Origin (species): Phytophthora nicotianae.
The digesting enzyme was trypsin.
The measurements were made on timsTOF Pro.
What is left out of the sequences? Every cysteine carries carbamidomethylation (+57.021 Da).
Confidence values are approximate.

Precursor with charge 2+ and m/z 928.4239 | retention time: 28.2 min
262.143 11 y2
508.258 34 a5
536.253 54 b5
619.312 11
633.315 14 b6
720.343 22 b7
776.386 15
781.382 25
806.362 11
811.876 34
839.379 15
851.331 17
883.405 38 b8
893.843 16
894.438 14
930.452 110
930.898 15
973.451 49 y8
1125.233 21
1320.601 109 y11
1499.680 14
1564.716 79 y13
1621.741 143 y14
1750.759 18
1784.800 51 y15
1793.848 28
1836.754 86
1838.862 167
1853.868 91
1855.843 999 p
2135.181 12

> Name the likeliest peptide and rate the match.
AYGPFPSYPEEEQVDK
Posterior probability: 99%
Runners-up: none

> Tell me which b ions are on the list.
b5, b6, b7 and b8.

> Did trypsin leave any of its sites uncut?
The peptide contains none.

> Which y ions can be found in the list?
y2, y8, y11, y13, y14 and y15.

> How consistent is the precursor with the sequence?
m/z calculated: 928.4229. Resulting error: +1.1 ppm.